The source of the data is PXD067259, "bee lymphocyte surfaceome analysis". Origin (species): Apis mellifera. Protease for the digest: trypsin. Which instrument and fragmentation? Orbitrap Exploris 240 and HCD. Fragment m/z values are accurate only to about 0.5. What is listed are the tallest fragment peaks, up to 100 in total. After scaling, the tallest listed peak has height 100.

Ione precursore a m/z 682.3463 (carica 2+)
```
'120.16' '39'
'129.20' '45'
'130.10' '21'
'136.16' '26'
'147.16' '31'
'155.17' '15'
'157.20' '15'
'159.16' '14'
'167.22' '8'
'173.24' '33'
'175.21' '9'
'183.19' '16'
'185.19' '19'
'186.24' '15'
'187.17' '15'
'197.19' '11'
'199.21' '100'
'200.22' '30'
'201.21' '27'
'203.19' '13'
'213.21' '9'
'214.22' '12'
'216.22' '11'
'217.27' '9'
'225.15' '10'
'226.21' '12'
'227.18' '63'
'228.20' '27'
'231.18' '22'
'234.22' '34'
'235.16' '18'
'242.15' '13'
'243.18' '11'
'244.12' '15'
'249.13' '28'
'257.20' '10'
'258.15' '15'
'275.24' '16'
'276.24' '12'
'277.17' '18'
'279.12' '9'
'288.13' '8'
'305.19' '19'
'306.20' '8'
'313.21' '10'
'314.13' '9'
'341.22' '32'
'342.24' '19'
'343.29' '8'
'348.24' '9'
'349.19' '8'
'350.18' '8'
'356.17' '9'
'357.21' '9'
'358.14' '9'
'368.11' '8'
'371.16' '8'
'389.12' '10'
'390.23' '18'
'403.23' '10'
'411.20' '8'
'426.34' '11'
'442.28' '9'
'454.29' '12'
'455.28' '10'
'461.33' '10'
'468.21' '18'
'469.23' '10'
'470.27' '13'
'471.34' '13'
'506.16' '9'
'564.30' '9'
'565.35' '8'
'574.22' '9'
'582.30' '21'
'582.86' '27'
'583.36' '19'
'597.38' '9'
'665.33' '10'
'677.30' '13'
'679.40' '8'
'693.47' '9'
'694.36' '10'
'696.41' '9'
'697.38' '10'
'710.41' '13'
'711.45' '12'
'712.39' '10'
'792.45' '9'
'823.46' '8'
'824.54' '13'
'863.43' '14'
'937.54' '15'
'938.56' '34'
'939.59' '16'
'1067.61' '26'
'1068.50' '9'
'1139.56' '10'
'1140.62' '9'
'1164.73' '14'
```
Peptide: LSPENLQNYASK
Posterior probability: 99%
Alternatives: none in contention
Mods: none
Formula: C59H94N16O21
Theoretical neutral mass: 1362.6779 Da
Precursor error: +0.1 ppm
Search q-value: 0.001
Protein: Transmembrane protein 214-A (726030, A0A7M7LMR3)
Position in protein: 637-648
Precursor neutral mass: 1362.678 Da
Peak annotations: 129.20 (y(1)-H2O), 136.16 (imm. Y), 147.16 (y(1)), 173.24 (a(2)), 183.19 (b(2)-H2O), 201.21 (b(2)), 216.22 (y(2)-H2O), 234.22 (y(2)), 288.13 (y(3)-NH3), 305.19 (y(3)), 468.21 (y(4)), 564.30 (y(5)-H2O), 582.30 (y(5)), 710.41 (y(6)), 823.46 (y(7)), 937.54 (y(8))